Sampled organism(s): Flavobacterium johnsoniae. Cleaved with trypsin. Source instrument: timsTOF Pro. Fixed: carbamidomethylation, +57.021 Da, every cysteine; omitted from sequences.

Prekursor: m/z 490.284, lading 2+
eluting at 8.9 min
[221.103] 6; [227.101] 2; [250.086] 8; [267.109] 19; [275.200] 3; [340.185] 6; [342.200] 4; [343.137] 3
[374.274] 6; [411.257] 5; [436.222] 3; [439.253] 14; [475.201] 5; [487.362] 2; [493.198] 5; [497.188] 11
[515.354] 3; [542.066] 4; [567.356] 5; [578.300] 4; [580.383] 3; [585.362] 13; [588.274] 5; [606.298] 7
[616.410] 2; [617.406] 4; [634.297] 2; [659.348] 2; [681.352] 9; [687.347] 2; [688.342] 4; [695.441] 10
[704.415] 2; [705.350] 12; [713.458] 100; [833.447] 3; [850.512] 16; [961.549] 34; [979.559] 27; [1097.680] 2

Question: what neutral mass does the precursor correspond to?
Subtract 1.00728 from the m/z and multiply the result by 2: 978.553 Da.

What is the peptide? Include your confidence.
EHPELVKK [firm, 99%]

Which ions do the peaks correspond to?
227.101 (internal PE), 267.109 (b2), 340.185 (internal PEL), 342.200 (internal ELV), 374.274 (y3), 439.253 (internal PELV), 475.201 (b4-H2O), 487.362 (y4), 493.198 (b4), 588.274 (b5-H2O), 606.298 (b5), 616.410 (y5), 687.347 (b6-H2O), 695.441 (y6-H2O), 705.350 (b6), 713.458 (y6), 833.447 (b7), 850.512 (y7), 979.559 (p)

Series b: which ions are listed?
b2, b4, b5, b6 and b7.

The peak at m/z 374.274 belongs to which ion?
At m/z 374.274 the ion is y3, which denotes the last 3 residues (VKK), charge 1+.